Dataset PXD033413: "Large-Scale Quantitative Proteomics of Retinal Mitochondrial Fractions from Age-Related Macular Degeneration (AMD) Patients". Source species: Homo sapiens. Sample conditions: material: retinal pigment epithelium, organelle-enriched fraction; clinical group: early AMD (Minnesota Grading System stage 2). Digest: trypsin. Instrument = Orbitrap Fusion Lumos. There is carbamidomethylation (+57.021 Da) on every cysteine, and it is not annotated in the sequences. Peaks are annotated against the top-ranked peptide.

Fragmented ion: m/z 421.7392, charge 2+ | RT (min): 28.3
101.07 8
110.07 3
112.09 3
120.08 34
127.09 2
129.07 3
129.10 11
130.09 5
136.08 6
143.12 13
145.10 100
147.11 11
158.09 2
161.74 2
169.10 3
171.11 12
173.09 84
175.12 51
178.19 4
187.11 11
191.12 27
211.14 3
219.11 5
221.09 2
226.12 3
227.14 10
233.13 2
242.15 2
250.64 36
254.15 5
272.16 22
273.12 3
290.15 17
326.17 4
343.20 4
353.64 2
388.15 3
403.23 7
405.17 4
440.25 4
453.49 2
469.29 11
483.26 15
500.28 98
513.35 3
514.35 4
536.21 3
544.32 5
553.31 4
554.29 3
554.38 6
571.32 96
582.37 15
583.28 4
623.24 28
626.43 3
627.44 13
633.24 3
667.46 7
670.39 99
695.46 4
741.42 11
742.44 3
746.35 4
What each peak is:
- y1 +R, 175.12
- y2 +D, 290.15
- y3 +L, 403.23
- y4 +P, 500.28
- y4(2+), 250.64
- y5 +A, 571.32
- y6 +V, 670.39
- y7 +A, 741.42
- b2 +TA, 173.09
- b3 +V, 272.16
- b4 +A, 343.20
- b5 +P, 440.25
- y1-NH3, 158.09
- y2-NH3, 273.12
- y4-NH3, 483.26
- y5-H2O, 553.31
- y5-NH3, 554.29
- b3-H2O, 254.15
- a2, 145.10
- AV-CO internal, 143.12
- AP internal, 169.10
- AV internal, 171.11
- PL internal, 211.14
- AVA internal, 242.15
- PLD internal, 326.17
- Imm-R-NH3, 112.09
What it could be:
1. TAVAPLDR 0.99
Mods: none
Formula: C36H63N11O12
Calculated mass: 841.4658 Da
Error: -2.3 ppm
Share of listed intensity explained: 72%
Bonds covered: 7 of 7
From protein: Mitochondrial coenzyme A transporter SLC25A42 (SLC25A42, Q86VD7)
Measured neutral mass: 841.464 Da
Residues whose order the peaks leave open: none